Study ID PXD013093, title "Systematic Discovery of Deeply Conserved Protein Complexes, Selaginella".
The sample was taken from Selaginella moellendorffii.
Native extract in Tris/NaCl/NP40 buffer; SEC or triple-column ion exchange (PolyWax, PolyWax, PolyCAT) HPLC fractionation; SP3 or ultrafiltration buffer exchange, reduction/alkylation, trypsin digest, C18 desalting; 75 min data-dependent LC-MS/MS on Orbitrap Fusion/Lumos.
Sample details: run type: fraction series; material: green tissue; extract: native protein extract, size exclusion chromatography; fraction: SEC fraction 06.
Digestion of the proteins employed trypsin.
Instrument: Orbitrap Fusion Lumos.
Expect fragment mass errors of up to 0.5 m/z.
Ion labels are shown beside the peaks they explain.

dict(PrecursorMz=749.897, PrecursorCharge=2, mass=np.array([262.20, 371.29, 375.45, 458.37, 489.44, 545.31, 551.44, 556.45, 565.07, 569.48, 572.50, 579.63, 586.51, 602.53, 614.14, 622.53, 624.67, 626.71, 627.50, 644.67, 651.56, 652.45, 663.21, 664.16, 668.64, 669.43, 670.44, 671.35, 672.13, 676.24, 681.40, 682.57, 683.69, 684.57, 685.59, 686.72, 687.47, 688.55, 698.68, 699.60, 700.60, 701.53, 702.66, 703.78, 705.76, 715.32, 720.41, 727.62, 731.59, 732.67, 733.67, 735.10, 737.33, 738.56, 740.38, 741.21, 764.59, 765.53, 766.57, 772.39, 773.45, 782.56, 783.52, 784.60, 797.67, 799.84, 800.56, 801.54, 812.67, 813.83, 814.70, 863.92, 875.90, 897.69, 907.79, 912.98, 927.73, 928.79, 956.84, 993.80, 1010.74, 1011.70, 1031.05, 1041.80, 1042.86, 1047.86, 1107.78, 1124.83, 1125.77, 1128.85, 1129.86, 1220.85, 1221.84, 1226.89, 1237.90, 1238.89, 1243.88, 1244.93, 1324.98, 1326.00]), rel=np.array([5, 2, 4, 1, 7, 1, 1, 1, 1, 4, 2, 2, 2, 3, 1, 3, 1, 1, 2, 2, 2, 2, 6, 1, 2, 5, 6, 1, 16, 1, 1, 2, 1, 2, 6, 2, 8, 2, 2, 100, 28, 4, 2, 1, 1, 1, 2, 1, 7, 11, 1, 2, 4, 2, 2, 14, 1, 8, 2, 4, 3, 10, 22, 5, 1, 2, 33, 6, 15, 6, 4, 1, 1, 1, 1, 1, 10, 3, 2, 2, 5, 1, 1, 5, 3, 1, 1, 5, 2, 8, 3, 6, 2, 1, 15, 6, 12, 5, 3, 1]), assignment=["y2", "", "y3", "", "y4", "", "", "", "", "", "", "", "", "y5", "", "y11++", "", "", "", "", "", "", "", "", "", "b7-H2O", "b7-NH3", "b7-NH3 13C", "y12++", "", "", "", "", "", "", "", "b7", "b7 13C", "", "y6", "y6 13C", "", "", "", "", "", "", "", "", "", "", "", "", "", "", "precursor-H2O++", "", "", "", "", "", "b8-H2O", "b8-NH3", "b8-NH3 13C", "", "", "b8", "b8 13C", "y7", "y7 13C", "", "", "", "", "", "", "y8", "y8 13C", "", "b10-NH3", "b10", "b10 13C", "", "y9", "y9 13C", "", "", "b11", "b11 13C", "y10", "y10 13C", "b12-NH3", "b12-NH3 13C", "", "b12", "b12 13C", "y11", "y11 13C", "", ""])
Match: GVVDSNDLPLNISR, 99%
Theoretical neutral mass: 1497.7787 Da
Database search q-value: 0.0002
Neutral mass: 1497.779 Da